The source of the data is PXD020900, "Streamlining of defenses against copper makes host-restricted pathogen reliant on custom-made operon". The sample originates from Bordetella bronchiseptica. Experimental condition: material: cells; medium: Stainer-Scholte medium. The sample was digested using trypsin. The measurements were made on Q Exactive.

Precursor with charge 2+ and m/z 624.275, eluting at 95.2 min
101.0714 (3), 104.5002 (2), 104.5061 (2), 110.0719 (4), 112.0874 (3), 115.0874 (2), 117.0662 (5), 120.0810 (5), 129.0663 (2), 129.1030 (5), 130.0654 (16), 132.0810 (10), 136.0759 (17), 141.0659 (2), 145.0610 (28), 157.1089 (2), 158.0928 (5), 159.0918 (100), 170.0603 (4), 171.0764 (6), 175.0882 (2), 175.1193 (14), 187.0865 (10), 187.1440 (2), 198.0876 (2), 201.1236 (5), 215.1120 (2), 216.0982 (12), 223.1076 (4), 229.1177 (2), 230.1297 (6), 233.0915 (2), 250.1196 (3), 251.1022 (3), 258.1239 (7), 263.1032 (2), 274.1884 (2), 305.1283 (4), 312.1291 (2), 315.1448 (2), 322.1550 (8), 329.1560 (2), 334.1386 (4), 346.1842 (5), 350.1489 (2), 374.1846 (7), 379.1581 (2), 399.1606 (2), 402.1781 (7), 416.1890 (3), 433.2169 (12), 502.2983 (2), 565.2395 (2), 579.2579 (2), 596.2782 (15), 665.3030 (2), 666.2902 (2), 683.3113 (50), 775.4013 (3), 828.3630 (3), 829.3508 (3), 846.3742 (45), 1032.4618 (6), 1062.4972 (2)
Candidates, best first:
1. SGAWYSYSGNR (confidence 0.99)
PTMs: none
Calculated monoisotopic mass: 1246.5367 Da
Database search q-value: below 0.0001
From protein: Protein RecA (recA, P0A449)
Residues: 295-305
Order not fixed by the main ion series: S1-G2, G9-N10
Fragment annotation: 101.0714 int(GA-CO); 112.0874 immonium R-NH3; 117.0662 a2+; 129.0663 int(GA); 136.0759 immonium Y; 145.0610 b2+; 157.1089 y1-H2O+; 158.0928 y1-NH3+; 159.0918 immonium W; 175.1193 y1+; 198.0876 b3-H2O+; 216.0982 b3+; 223.1076 int(YS-CO); 230.1297 int(AW-CO); 233.0915 int(YS-H2O); 251.1022 int(YS); 258.1239 int(AW); 315.1448 int(GAW); 322.1550 int(WY-CO); 329.1560 y3-NH3+; 346.1842 y3+; 350.1489 int(WY); 374.1846 a4+; 402.1781 b4+; 416.1890 y4-NH3+; 433.2169 y4+; 565.2395 b5+; 579.2579 y5-NH3+; 596.2782 y5+; 665.3030 y6-H2O+; 666.2902 y6-NH3+; 683.3113 y6+; 828.3630 y7-H2O+; 829.3508 y7-NH3+; 846.3742 y7+; 1032.4618 y8+